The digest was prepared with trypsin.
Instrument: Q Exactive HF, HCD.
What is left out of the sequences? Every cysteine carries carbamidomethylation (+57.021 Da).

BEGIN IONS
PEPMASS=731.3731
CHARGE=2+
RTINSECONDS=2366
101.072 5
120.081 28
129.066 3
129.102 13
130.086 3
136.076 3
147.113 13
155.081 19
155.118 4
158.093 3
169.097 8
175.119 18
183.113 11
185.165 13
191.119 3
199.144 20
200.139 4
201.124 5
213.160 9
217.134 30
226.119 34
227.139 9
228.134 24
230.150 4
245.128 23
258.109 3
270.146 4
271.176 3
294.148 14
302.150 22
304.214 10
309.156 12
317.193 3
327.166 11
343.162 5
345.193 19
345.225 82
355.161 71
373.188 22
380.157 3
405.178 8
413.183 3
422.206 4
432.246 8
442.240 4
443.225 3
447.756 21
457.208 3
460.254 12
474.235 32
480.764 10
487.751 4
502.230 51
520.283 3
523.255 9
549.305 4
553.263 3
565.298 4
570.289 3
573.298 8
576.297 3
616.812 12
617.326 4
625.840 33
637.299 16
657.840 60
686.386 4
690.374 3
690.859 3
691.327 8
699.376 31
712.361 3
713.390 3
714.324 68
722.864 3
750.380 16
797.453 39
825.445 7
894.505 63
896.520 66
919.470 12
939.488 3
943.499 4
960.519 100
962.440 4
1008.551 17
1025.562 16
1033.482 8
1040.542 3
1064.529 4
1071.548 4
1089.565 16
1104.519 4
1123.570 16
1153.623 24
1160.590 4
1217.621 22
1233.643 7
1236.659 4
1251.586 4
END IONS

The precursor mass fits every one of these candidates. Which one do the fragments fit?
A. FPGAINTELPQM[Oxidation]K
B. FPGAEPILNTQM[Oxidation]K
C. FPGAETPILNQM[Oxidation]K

Pick B, FPGAEPILNTQM[Oxidation]K. How many b and y ions match? 12 for A, 20 for B and 14 for C.

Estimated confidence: 0.99
Fragment matches:
m/z 101.072: immonium Q
m/z 120.081: immonium F
m/z 129.102: y_1-H2O
m/z 130.086: y_1-NH3
m/z 147.113: y_1
m/z 217.134: a_2
m/z 226.119: int PGA
m/z 230.150: y_2-CH4SO
m/z 245.128: b_2
m/z 258.109: int GAE
m/z 294.148: y_2
m/z 302.150: b_3
m/z 345.193: a_4
m/z 355.161: int PGAE
m/z 373.188: b_4
m/z 405.178: y_3-NH3
m/z 422.206: y_3
m/z 474.235: a_5
m/z 480.764: y_8^2
m/z 502.230: b_5
m/z 523.255: y_4
m/z 565.298: int PGAEPI
m/z 573.298: y_5-CH4SO
m/z 625.840: y_12-CH4SO^2
m/z 637.299: y_5
m/z 657.840: y_12^2
m/z 686.386: y_6-CH4SO
m/z 699.376: parent-CH4SO^2
m/z 712.361: b_7
m/z 722.864: parent-NH3^2
m/z 750.380: y_6
m/z 797.453: a_8
m/z 825.445: b_8
m/z 896.520: y_8-CH4SO
m/z 939.488: b_9
m/z 943.499: y_8-NH3
m/z 960.519: y_8
m/z 1025.562: y_9-CH4SO
m/z 1040.542: b_10
m/z 1071.548: y_9-H2O
m/z 1089.565: y_9
m/z 1153.623: y_11-CH4SO
m/z 1160.590: y_10
m/z 1217.621: y_11